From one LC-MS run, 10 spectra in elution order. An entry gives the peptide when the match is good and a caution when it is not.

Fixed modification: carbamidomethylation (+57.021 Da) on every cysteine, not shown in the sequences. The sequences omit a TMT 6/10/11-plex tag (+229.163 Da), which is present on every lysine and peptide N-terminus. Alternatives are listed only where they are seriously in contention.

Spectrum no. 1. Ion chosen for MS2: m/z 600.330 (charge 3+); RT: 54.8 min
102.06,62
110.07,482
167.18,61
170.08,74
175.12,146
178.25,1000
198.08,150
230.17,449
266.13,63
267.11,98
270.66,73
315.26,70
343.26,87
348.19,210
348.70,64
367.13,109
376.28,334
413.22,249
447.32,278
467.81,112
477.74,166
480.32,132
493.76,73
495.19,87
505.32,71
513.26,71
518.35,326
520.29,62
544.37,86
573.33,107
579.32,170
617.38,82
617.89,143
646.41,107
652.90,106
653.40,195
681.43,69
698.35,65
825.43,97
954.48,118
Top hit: IHTDEEAQQAAK (0.99)
Formula: C71[13C]8H129N19[15N]2O26; Matched intensity: 48%; Protein match: Lysine--tRNA ligase (lysS, B8FZE8); Cleavage: one end was not made by the enzyme; Stretches of unproven order: T3-D4
Fragment assignments:
mz,ion
102.06,imm E
110.07,imm H
230.17,intact tag
315.26,a1
343.26,b1
348.70,b4^2
376.28,y1
413.22,b5^2
447.32,y2
477.74,b6^2
480.32,b2
513.26,b7^2
518.35,y3
646.41,y4
825.43,b5
954.48,b6

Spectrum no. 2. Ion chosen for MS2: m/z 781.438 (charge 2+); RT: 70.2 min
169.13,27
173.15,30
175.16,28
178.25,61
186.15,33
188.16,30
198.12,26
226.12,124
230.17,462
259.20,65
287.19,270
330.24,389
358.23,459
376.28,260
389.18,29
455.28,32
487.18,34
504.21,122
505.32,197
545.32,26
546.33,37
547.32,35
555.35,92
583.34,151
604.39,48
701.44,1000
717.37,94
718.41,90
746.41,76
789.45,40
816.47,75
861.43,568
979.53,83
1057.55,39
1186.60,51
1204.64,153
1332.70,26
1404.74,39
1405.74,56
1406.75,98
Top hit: GAPQYDPVEK (0.99)
Formula: C65[13C]8H114N14[15N]2O21; Matched intensity: 87%; Protein match: 4Fe-4S ferredoxin iron-sulfur binding domain protein (Dhaf_3470, B8FQ27); Cleavage: one end was not made by the enzyme; Stretches of unproven order: none
Fragment assignments:
mz,ion
198.12,internal-PQ-CO
226.12,internal-PQ
230.17,intact tag
259.20,a1
287.19,b1
330.24,a2
358.23,b2
376.28,y1
389.18,internal-PQY
455.28,b3
504.21,internal-PQYD
505.32,y2
555.35,a4
583.34,b4
604.39,y3
701.44,y4
718.41,a5
746.41,b5
816.47,y5
861.43,b6
979.53,y6
1057.55,b8
1186.60,b9
1204.64,y8

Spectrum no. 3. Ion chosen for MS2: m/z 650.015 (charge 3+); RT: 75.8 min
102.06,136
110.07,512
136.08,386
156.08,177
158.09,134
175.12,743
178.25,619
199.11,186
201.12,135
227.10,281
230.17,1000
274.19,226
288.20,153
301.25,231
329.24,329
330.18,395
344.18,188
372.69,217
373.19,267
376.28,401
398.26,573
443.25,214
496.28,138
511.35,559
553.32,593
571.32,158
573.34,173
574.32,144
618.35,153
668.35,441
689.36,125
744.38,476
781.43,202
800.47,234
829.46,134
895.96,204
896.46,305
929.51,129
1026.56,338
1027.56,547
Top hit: TSM(ox)GEGIPEVQVAIDR at M+1 (0.60)
Fragment assignments:
mz,ion
102.06,imm E
158.09,y1-NH3
175.12,y1
230.17,intact tag
573.34,y5
744.38,b6-CH4SO
800.47,y7
929.51,y8
1026.56,y9
1027.56,y9 iso1

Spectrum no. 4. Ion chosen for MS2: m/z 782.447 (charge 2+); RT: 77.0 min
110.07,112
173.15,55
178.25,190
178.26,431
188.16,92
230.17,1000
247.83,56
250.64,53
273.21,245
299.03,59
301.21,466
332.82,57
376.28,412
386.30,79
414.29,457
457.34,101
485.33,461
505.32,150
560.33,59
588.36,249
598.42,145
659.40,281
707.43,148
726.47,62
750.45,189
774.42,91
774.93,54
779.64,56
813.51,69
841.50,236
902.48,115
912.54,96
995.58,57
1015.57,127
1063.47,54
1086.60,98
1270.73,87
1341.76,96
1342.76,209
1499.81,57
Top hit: ALALQDAM(ox)EK (0.99)
Formula: C62[13C]8H120N14[15N]2O21S; Matched intensity: 73%; Protein match: Uridylate kinase (pyrH, Q24UF9); Cleavage: one end was not made by the enzyme; Stretches of unproven order: none
Fragment assignments:
mz,ion
230.17,intact tag
273.21,a1
301.21,b1
376.28,y1
386.30,a2
414.29,b2
457.34,a3
485.33,b3
505.32,y2
588.36,y3-CH4SO
598.42,b4
659.40,y4-CH4SO
726.47,b5
750.45,parent-CH4SO^2
774.42,y5-CH4SO
813.51,a6
841.50,b6
902.48,y6-CH4SO
912.54,b7
995.58,b8-CH4SO
1015.57,y7-CH4SO
1086.60,y8-CH4SO

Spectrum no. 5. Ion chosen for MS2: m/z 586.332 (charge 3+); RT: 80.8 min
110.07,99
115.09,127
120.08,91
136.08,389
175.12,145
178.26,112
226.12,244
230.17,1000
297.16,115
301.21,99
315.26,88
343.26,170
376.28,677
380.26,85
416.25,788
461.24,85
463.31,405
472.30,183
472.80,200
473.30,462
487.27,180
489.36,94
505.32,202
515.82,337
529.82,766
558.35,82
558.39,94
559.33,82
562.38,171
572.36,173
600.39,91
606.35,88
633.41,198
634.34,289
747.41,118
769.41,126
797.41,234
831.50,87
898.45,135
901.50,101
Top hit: AGEFYTPQAVSK at M+1 (0.99)
Formula: C75[13C]8H128N16[15N]2O23; Matched intensity: 46%; Protein match: site-specific DNA-methyltransferase (adenine-specific) (Dhaf_3954, B8FSH9); Stretches of unproven order: G2-E3, P7-Q8
Fragment assignments:
mz,ion
120.08,imm F
136.08,imm Y
230.17,intact tag
297.16,internal-PQA
301.21,b1
376.28,y1
463.31,y2
487.27,b3
562.38,y3
606.35,a4
633.41,y4
634.34,b4
769.41,a5
797.41,b5
898.45,b6

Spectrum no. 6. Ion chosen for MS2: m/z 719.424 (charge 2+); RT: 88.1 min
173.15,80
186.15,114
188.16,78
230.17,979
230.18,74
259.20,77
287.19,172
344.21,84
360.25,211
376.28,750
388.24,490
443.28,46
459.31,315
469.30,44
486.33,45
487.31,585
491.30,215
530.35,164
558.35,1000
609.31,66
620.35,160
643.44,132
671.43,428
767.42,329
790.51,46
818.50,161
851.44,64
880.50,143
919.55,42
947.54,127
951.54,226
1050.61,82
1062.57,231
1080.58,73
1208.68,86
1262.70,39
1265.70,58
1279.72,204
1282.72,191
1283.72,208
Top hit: GTVAIFEDK (0.99)
Formula: C60[13C]8H110N12[15N]2O19; Matched intensity: 82%; Protein match: Pyridoxamine 5'-phosphate oxidase-related FMN-binding (Dhaf_2119, B8FS17); Cleavage: one end was not made by the enzyme; Stretches of unproven order: none
Fragment assignments:
mz,ion
230.17,intact tag
259.20,a1
287.19,b1
360.25,a2
376.28,y1
388.24,b2
459.31,a3
469.30,b3-H2O
487.31,b3
491.30,y2
530.35,a4
558.35,b4
620.35,y3
643.44,a5
671.43,b5
767.42,y4
790.51,a6
818.50,b6
880.50,y5
919.55,a7
947.54,b7
951.54,y6
1050.61,y7
1062.57,b8

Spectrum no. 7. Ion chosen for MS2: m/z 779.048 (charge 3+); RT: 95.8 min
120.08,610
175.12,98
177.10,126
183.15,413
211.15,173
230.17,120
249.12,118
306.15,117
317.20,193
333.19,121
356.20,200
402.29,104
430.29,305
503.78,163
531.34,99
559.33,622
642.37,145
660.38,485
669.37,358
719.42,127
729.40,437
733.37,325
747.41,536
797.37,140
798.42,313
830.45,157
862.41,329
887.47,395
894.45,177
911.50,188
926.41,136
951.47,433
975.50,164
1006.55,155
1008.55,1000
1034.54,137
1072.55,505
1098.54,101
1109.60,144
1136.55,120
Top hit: SIETSM(ox)GFTPLEGLMM(diox)GTR (0.45); alternatively SIETSM(ox)GFTPLEGLM(diox)MGTR (0.40)
Protein match: Acetate kinase (ackA, B8FRT2)
Fragment assignments (best match):
mz,ion
120.08,imm F
175.12,y1
183.15,internal-PL-CO
211.15,internal-PL
230.17,intact tag
249.12,internal-FT
306.15,internal-GFT
317.20,b1
333.19,y3
402.29,a2
430.29,b2
531.34,a3
559.33,b3
642.37,b4-H2O
660.38,b4
719.42,a5
729.40,b5-H2O
747.41,b5
797.37,y7
830.45,b6-CH4SO
887.47,b7-CH4SO
894.45,b6
926.41,y8
951.47,b7
1034.54,b8-CH4SO
1098.54,b8
1136.55,y10

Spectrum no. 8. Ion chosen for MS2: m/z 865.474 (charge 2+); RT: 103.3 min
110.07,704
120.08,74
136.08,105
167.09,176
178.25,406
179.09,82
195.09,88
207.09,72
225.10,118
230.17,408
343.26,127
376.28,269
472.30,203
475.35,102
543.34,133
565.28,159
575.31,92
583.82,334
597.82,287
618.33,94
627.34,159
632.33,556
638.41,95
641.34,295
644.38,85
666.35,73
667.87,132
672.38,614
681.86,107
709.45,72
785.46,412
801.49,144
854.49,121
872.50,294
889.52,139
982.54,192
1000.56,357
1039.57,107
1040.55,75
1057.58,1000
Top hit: IEAELSQGHSVAFL (0.99)
Formula: C75[13C]4H125N18[15N]O24; Matched intensity: 73%; Protein match: Precorrin-2 C20-methyltransferase (Dhaf_1297, B8G235); Cleavage: one end was not made by the enzyme; Stretches of unproven order: V11-L14
Fragment assignments:
mz,ion
110.07,imm H
120.08,imm F
167.09,internal-GH-CO
195.09,internal-GH
207.09,internal-HS-H2O
225.10,internal-HS
230.17,intact tag
343.26,b1
472.30,b2
543.34,b3
597.82,b9^2
632.33,b10-H2O^2
641.34,b10^2
644.38,a4
672.38,b4
681.86,b11-H2O^2
785.46,b5
854.49,b6-H2O
872.50,b6
982.54,b7-H2O
1000.56,b7
1039.57,b8-H2O
1040.55,b8-NH3
1057.58,b8

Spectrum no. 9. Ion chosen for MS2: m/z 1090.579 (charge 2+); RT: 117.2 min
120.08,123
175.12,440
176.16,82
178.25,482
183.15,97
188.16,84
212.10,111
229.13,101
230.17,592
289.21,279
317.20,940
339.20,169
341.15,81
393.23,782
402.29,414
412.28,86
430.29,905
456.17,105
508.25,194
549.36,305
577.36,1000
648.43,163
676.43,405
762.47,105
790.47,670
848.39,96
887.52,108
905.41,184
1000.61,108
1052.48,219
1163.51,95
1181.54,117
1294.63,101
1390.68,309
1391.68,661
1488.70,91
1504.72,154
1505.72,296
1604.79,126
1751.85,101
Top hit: SIFVNPLQFGPNEDFAR (0.99)
Formula: C98[13C]4H151N24[15N]O28; Matched intensity: 81%; Protein match: Pantothenate synthetase (panC, B8FZE0); Cleavage: one end was not made by the enzyme; Stretches of unproven order: P11-E13, F15-A16
Fragment assignments:
mz,ion
120.08,imm F
175.12,y1
212.10,internal-NP
229.13,y2-NH3
230.17,intact tag
289.21,a1
317.20,b1
339.20,internal-PLQ
341.15,internal-PNE
393.23,y3
402.29,a2
412.28,b2-H2O
430.29,b2
456.17,internal-PNED
508.25,y4
549.36,a3
577.36,b3
648.43,a4
676.43,b4
762.47,a5
790.47,b5
848.39,y7
887.52,b6
905.41,y8
1000.61,b7
1052.48,y9
1163.51,y10-NH3
1390.68,y12
1504.72,y13

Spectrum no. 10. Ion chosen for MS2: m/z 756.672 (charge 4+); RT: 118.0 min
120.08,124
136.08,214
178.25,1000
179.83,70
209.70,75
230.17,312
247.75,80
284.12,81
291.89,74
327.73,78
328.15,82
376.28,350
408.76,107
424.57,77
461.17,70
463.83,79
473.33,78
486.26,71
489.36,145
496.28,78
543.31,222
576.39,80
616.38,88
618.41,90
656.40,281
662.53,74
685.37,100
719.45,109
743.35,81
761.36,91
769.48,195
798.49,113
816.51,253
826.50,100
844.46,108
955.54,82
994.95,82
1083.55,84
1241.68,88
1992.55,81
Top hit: ANQILGQ(deam)SAQQVYSVVAGYPTEIK (0.85); alternatively ANQILGQSAQ(deam)QVYSVVAGYPTEIK (0.05)
Formula: C130[13C]8H221N31[15N]2O42; Matched intensity: 49%; Protein match: Adenosylcobinamide kinase (Dhaf_3286, B8G2F4); Stretches of unproven order: A1-Q3, S8-Q10, Q11-Y19
Fragment assignments (best match):
mz,ion
136.08,imm Y
230.17,intact tag
328.15,internal-PTE
376.28,y1
408.76,y5^2
489.36,y2
543.31,b3
618.41,y3
656.40,b4
719.45,y4
769.48,b5
798.49,y5-H2O
816.51,y5
826.50,b6
955.54,b7
1241.68,b10

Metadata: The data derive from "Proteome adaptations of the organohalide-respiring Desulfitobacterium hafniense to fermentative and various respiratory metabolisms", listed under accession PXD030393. The sample derives from Desulfitobacterium hafniense DCB-2. Proteins were subjected to digestion with trypsin. MS2 spectra: HCD, acquired on Orbitrap Fusion Lumos.